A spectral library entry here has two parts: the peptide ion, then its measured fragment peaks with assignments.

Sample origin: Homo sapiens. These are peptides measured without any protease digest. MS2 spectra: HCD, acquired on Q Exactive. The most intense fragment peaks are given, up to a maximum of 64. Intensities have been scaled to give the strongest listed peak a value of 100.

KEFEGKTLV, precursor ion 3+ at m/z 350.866
<peaks>
mz:84.081 | RelativeIntensity:100 | assignment:Imm-K-NH3,
mz:118.086 | RelativeIntensity:83 | assignment:y(1),
mz:129.102 | RelativeIntensity:72,
mz:86.097 | RelativeIntensity:67 | assignment:Imm-L/I,
mz:102.055 | RelativeIntensity:52 | assignment:Imm-E,
mz:187.144 | RelativeIntensity:44,
mz:120.081 | RelativeIntensity:43 | assignment:Imm-F,
mz:424.740 | RelativeIntensity:38,
mz:405.214 | RelativeIntensity:30 | assignment:b(3),
mz:84.045 | RelativeIntensity:28 | assignment:Imm-E-H2O,
mz:147.101 | RelativeIntensity:27,
mz:719.370 | RelativeIntensity:27 | assignment:b(6),
mz:240.134 | RelativeIntensity:24 | assignment:b(2)-H2O,
mz:489.263 | RelativeIntensity:22,
mz:453.259 | RelativeIntensity:17,
mz:517.335 | RelativeIntensity:16 | assignment:y(5),
mz:186.123 | RelativeIntensity:16,
mz:173.092 | RelativeIntensity:15,
mz:215.139 | RelativeIntensity:15,
mz:379.695 | RelativeIntensity:14,
mz:608.302 | RelativeIntensity:13,
mz:368.198 | RelativeIntensity:13,
mz:258.144 | RelativeIntensity:12 | assignment:b(2),
mz:467.257 | RelativeIntensity:11 | assignment:b(8)^2,
mz:400.257 | RelativeIntensity:11 | assignment:internal GKTL,
mz:458.254 | RelativeIntensity:10 | assignment:b(8)-H2O^2,
mz:401.710 | RelativeIntensity:10 | assignment:b(7)-H2O^2,
mz:169.133 | RelativeIntensity:10,
mz:387.202 | RelativeIntensity:9 | assignment:b(3)-H2O,
mz:73.085 | RelativeIntensity:9,
mz:73.065 | RelativeIntensity:9,
mz:445.247 | RelativeIntensity:9,
mz:74.061 | RelativeIntensity:9 | assignment:Imm-T,
mz:130.050 | RelativeIntensity:8,
mz:243.147 | RelativeIntensity:8,
mz:101.108 | RelativeIntensity:8 | assignment:a(1),
mz:432.719 | RelativeIntensity:7,
mz:371.181 | RelativeIntensity:7,
mz:392.703 | RelativeIntensity:7,
mz:122.081 | RelativeIntensity:7,
mz:155.082 | RelativeIntensity:7,
mz:444.751 | RelativeIntensity:7,
mz:393.197 | RelativeIntensity:7,
mz:396.714 | RelativeIntensity:6,
mz:784.396 | RelativeIntensity:6,
mz:382.245 | RelativeIntensity:6,
mz:458.749 | RelativeIntensity:6,
mz:142.123 | RelativeIntensity:6,
mz:269.161 | RelativeIntensity:6 | assignment:internal GKT-H2O,
mz:480.255 | RelativeIntensity:6,
mz:201.087 | RelativeIntensity:6,
mz:410.713 | RelativeIntensity:6 | assignment:b(7)^2,
mz:197.128 | RelativeIntensity:5,
mz:591.276 | RelativeIntensity:5 | assignment:b(5),
mz:701.361 | RelativeIntensity:5 | assignment:b(6)-H2O,
mz:534.255 | RelativeIntensity:5 | assignment:b(4),
mz:444.255 | RelativeIntensity:5,
mz:511.286 | RelativeIntensity:5,
mz:259.152 | RelativeIntensity:5,
mz:802.410 | RelativeIntensity:5 | assignment:b(7)-H2O,
mz:231.149 | RelativeIntensity:5,
mz:287.170 | RelativeIntensity:5 | assignment:internal GKT,
mz:787.395 | RelativeIntensity:5,
mz:110.071 | RelativeIntensity:4
</peaks>
Confidence: 99%

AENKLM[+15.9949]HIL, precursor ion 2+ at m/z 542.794
<peaks>
mz:86.097 | RelativeIntensity:100 | assignment:Imm-L/I,
mz:166.053 | RelativeIntensity:52,
mz:281.080 | RelativeIntensity:32,
mz:420.705 | RelativeIntensity:31 | assignment:b(7)^2,
mz:603.325 | RelativeIntensity:30,
mz:129.102 | RelativeIntensity:30,
mz:463.249 | RelativeIntensity:30,
mz:702.393 | RelativeIntensity:29,
mz:201.087 | RelativeIntensity:29 | assignment:b(2),
mz:173.092 | RelativeIntensity:28 | assignment:a(2),
mz:842.414 | RelativeIntensity:20,
mz:840.402 | RelativeIntensity:20 | assignment:b(7),
mz:695.345 | RelativeIntensity:20,
mz:918.467 | RelativeIntensity:19,
mz:104.071 | RelativeIntensity:18,
mz:510.797 | RelativeIntensity:17 | assignment:precursor-CH4SO^2,
mz:84.081 | RelativeIntensity:17 | assignment:Imm-K-NH3,
mz:132.102 | RelativeIntensity:16 | assignment:y(1),
mz:382.128 | RelativeIntensity:16,
mz:102.055 | RelativeIntensity:15 | assignment:Imm-E,
mz:674.398 | RelativeIntensity:15,
mz:406.708 | RelativeIntensity:14,
mz:110.072 | RelativeIntensity:14 | assignment:Imm-H,
mz:477.246 | RelativeIntensity:14 | assignment:b(8)^2,
mz:203.103 | RelativeIntensity:13,
mz:244.093 | RelativeIntensity:13,
mz:216.098 | RelativeIntensity:13,
mz:217.082 | RelativeIntensity:13,
mz:120.081 | RelativeIntensity:13,
mz:231.097 | RelativeIntensity:12,
mz:245.186 | RelativeIntensity:12 | assignment:y(2),
mz:442.753 | RelativeIntensity:12 | assignment:y(7)^2,
mz:803.440 | RelativeIntensity:12,
mz:159.092 | RelativeIntensity:11,
mz:854.453 | RelativeIntensity:10,
mz:660.279 | RelativeIntensity:10,
mz:884.502 | RelativeIntensity:9 | assignment:y(7),
mz:533.793 | RelativeIntensity:9 | assignment:precursor-H2O^2,
mz:136.076 | RelativeIntensity:9,
mz:263.070 | RelativeIntensity:9,
mz:575.330 | RelativeIntensity:8,
mz:776.407 | RelativeIntensity:8 | assignment:b(7)-CH4SO,
mz:122.081 | RelativeIntensity:8,
mz:312.068 | RelativeIntensity:8,
mz:241.031 | RelativeIntensity:8,
mz:443.230 | RelativeIntensity:7,
mz:427.731 | RelativeIntensity:7,
mz:364.116 | RelativeIntensity:7,
mz:84.045 | RelativeIntensity:7 | assignment:Imm-E-H2O,
mz:87.056 | RelativeIntensity:7 | assignment:Imm-N,
mz:475.264 | RelativeIntensity:7,
mz:199.072 | RelativeIntensity:7,
mz:504.258 | RelativeIntensity:7,
mz:388.706 | RelativeIntensity:7,
mz:555.288 | RelativeIntensity:6,
mz:255.145 | RelativeIntensity:6,
mz:503.253 | RelativeIntensity:6,
mz:382.245 | RelativeIntensity:6 | assignment:y(3),
mz:226.083 | RelativeIntensity:6,
mz:88.040 | RelativeIntensity:6,
mz:668.373 | RelativeIntensity:6,
mz:533.289 | RelativeIntensity:6,
mz:159.077 | RelativeIntensity:5,
mz:155.081 | RelativeIntensity:5
</peaks>
Confidence: 90%
Competing matches: AEKAGM[+15.9949]VHLL | 5%

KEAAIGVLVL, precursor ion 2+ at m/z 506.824
<peaks>
mz:72.082 | RelativeIntensity:100 | assignment:Imm-V,
mz:86.097 | RelativeIntensity:96 | assignment:Imm-L/I,
mz:782.475 | RelativeIntensity:69 | assignment:b(8),
mz:669.393 | RelativeIntensity:50 | assignment:b(7),
mz:147.102 | RelativeIntensity:40,
mz:132.102 | RelativeIntensity:38 | assignment:y(1),
mz:73.066 | RelativeIntensity:29,
mz:231.170 | RelativeIntensity:24 | assignment:y(2),
mz:131.070 | RelativeIntensity:18,
mz:881.544 | RelativeIntensity:14 | assignment:b(9),
mz:75.045 | RelativeIntensity:13,
mz:137.060 | RelativeIntensity:11,
mz:113.060 | RelativeIntensity:10,
mz:570.326 | RelativeIntensity:9 | assignment:b(6),
mz:149.081 | RelativeIntensity:9,
mz:642.468 | RelativeIntensity:9,
mz:89.060 | RelativeIntensity:8,
mz:120.081 | RelativeIntensity:8,
mz:213.160 | RelativeIntensity:8 | assignment:y(2)-H2O,
mz:529.382 | RelativeIntensity:8,
mz:181.085 | RelativeIntensity:8,
mz:84.081 | RelativeIntensity:8 | assignment:Imm-K-NH3,
mz:133.086 | RelativeIntensity:8,
mz:243.134 | RelativeIntensity:7,
mz:203.127 | RelativeIntensity:7,
mz:335.200 | RelativeIntensity:7 | assignment:b(7)^2,
mz:119.049 | RelativeIntensity:6,
mz:513.304 | RelativeIntensity:6 | assignment:b(5),
mz:129.102 | RelativeIntensity:6,
mz:187.096 | RelativeIntensity:6,
mz:102.055 | RelativeIntensity:5 | assignment:Imm-E,
mz:259.093 | RelativeIntensity:5,
mz:754.475 | RelativeIntensity:5,
mz:185.164 | RelativeIntensity:5,
mz:122.082 | RelativeIntensity:5,
mz:270.182 | RelativeIntensity:5 | assignment:internal IGV,
mz:208.154 | RelativeIntensity:4,
mz:372.177 | RelativeIntensity:4,
mz:97.072 | RelativeIntensity:4,
mz:197.128 | RelativeIntensity:4,
mz:865.393 | RelativeIntensity:4,
mz:207.065 | RelativeIntensity:4,
mz:129.055 | RelativeIntensity:4,
mz:173.092 | RelativeIntensity:4 | assignment:internal EA-CO,
mz:221.138 | RelativeIntensity:3,
mz:84.045 | RelativeIntensity:3 | assignment:Imm-E-H2O,
mz:87.045 | RelativeIntensity:3,
mz:136.076 | RelativeIntensity:3,
mz:129.091 | RelativeIntensity:3,
mz:391.742 | RelativeIntensity:3 | assignment:b(8)^2,
mz:185.117 | RelativeIntensity:3,
mz:104.071 | RelativeIntensity:3,
mz:755.544 | RelativeIntensity:3,
mz:201.087 | RelativeIntensity:3 | assignment:internal EA,
mz:641.397 | RelativeIntensity:3 | assignment:a(7),
mz:416.299 | RelativeIntensity:3,
mz:86.943 | RelativeIntensity:3,
mz:130.050 | RelativeIntensity:2,
mz:138.096 | RelativeIntensity:2,
mz:205.108 | RelativeIntensity:2,
mz:169.133 | RelativeIntensity:2,
mz:74.378 | RelativeIntensity:2,
mz:813.516 | RelativeIntensity:2,
mz:326.170 | RelativeIntensity:2
</peaks>
Confidence: 98%

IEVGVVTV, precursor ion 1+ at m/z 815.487
<peaks>
mz:498.293 | RelativeIntensity:100 | assignment:b(5),
mz:399.223 | RelativeIntensity:78 | assignment:b(4),
mz:385.208 | RelativeIntensity:74 | assignment:internal EVGV,
mz:256.165 | RelativeIntensity:57 | assignment:internal VGV,
mz:286.140 | RelativeIntensity:56 | assignment:internal EVG,
mz:470.298 | RelativeIntensity:56 | assignment:a(5),
mz:243.134 | RelativeIntensity:46 | assignment:b(2),
mz:86.097 | RelativeIntensity:42 | assignment:Imm-L/I,
mz:484.277 | RelativeIntensity:38,
mz:72.082 | RelativeIntensity:37 | assignment:Imm-V,
mz:357.213 | RelativeIntensity:35 | assignment:internal GVVT,
mz:571.272 | RelativeIntensity:30,
mz:367.198 | RelativeIntensity:28,
mz:597.361 | RelativeIntensity:26 | assignment:b(6),
mz:342.202 | RelativeIntensity:26 | assignment:b(3),
mz:339.202 | RelativeIntensity:24,
mz:355.234 | RelativeIntensity:23 | assignment:internal VGVV,
mz:543.278 | RelativeIntensity:22,
mz:219.134 | RelativeIntensity:22 | assignment:y(2),
mz:472.205 | RelativeIntensity:22,
mz:187.072 | RelativeIntensity:20,
mz:201.124 | RelativeIntensity:19 | assignment:y(2)-H2O,
mz:453.272 | RelativeIntensity:18,
mz:454.193 | RelativeIntensity:17,
mz:369.249 | RelativeIntensity:17,
mz:456.285 | RelativeIntensity:17 | assignment:y(5)-H2O,
mz:569.367 | RelativeIntensity:16 | assignment:a(6),
mz:270.182 | RelativeIntensity:16,
mz:552.341 | RelativeIntensity:15,
mz:327.239 | RelativeIntensity:15,
mz:438.276 | RelativeIntensity:14,
mz:581.329 | RelativeIntensity:14,
mz:480.283 | RelativeIntensity:14 | assignment:b(5)-H2O,
mz:340.185 | RelativeIntensity:14,
mz:297.180 | RelativeIntensity:13,
mz:229.119 | RelativeIntensity:13,
mz:245.186 | RelativeIntensity:12,
mz:573.361 | RelativeIntensity:12 | assignment:y(6),
mz:466.267 | RelativeIntensity:12,
mz:318.203 | RelativeIntensity:11 | assignment:y(3),
mz:452.287 | RelativeIntensity:10,
mz:680.400 | RelativeIntensity:10 | assignment:b(7)-H2O,
mz:553.261 | RelativeIntensity:10,
mz:396.250 | RelativeIntensity:10,
mz:211.144 | RelativeIntensity:9,
mz:469.229 | RelativeIntensity:9,
mz:371.231 | RelativeIntensity:9 | assignment:a(4),
mz:215.138 | RelativeIntensity:9 | assignment:a(2),
mz:147.102 | RelativeIntensity:9,
mz:381.213 | RelativeIntensity:9 | assignment:b(4)-H2O,
mz:526.250 | RelativeIntensity:8,
mz:585.285 | RelativeIntensity:8,
mz:157.098 | RelativeIntensity:8,
mz:300.191 | RelativeIntensity:8 | assignment:y(3)-H2O,
mz:698.407 | RelativeIntensity:7 | assignment:b(7),
mz:213.159 | RelativeIntensity:7,
mz:343.160 | RelativeIntensity:7,
mz:228.171 | RelativeIntensity:7,
mz:415.180 | RelativeIntensity:7,
mz:300.156 | RelativeIntensity:7,
mz:684.355 | RelativeIntensity:7,
mz:599.343 | RelativeIntensity:6,
mz:468.319 | RelativeIntensity:6,
mz:341.255 | RelativeIntensity:6
</peaks>
Confidence: 99%

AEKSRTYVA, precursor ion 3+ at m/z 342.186
<peaks>
mz:72.082 | RelativeIntensity:100 | assignment:Imm-V,
mz:86.097 | RelativeIntensity:82,
mz:90.056 | RelativeIntensity:81 | assignment:y(1),
mz:129.102 | RelativeIntensity:60,
mz:454.253 | RelativeIntensity:49,
mz:404.719 | RelativeIntensity:44,
mz:173.092 | RelativeIntensity:36 | assignment:a(2),
mz:84.081 | RelativeIntensity:32 | assignment:Imm-K-NH3,
mz:405.239 | RelativeIntensity:26,
mz:469.763 | RelativeIntensity:25,
mz:201.087 | RelativeIntensity:25 | assignment:b(2),
mz:399.235 | RelativeIntensity:23,
mz:636.346 | RelativeIntensity:23,
mz:455.289 | RelativeIntensity:23,
mz:418.720 | RelativeIntensity:19 | assignment:b(7)^2,
mz:373.227 | RelativeIntensity:17,
mz:132.102 | RelativeIntensity:16,
mz:136.076 | RelativeIntensity:15 | assignment:Imm-Y,
mz:735.415 | RelativeIntensity:15,
mz:303.171 | RelativeIntensity:14,
mz:110.071 | RelativeIntensity:14,
mz:288.164 | RelativeIntensity:13,
mz:397.256 | RelativeIntensity:13,
mz:836.427 | RelativeIntensity:12 | assignment:b(7),
mz:286.150 | RelativeIntensity:12,
mz:266.161 | RelativeIntensity:11,
mz:446.286 | RelativeIntensity:11,
mz:498.304 | RelativeIntensity:11,
mz:335.880 | RelativeIntensity:11,
mz:297.855 | RelativeIntensity:11,
mz:626.399 | RelativeIntensity:10,
mz:446.781 | RelativeIntensity:10,
mz:102.055 | RelativeIntensity:10 | assignment:Imm-E,
mz:354.213 | RelativeIntensity:10,
mz:231.124 | RelativeIntensity:9,
mz:189.087 | RelativeIntensity:9,
mz:270.149 | RelativeIntensity:8,
mz:155.082 | RelativeIntensity:8,
mz:468.252 | RelativeIntensity:8 | assignment:b(8)^2,
mz:371.241 | RelativeIntensity:7,
mz:104.071 | RelativeIntensity:7,
mz:470.319 | RelativeIntensity:6,
mz:525.347 | RelativeIntensity:6,
mz:707.416 | RelativeIntensity:6,
mz:413.221 | RelativeIntensity:6,
mz:515.334 | RelativeIntensity:6,
mz:409.727 | RelativeIntensity:6,
mz:445.741 | RelativeIntensity:6,
mz:240.135 | RelativeIntensity:6,
mz:607.317 | RelativeIntensity:6,
mz:348.699 | RelativeIntensity:5,
mz:260.198 | RelativeIntensity:5,
mz:337.184 | RelativeIntensity:5 | assignment:b(6)^2,
mz:608.347 | RelativeIntensity:5,
mz:423.729 | RelativeIntensity:5,
mz:291.847 | RelativeIntensity:5,
mz:335.548 | RelativeIntensity:5,
mz:360.196 | RelativeIntensity:5,
mz:285.843 | RelativeIntensity:5,
mz:84.045 | RelativeIntensity:5 | assignment:Imm-E-H2O,
mz:199.131 | RelativeIntensity:4,
mz:368.210 | RelativeIntensity:4,
mz:763.452 | RelativeIntensity:4,
mz:369.202 | RelativeIntensity:4
</peaks>
Confidence: 95%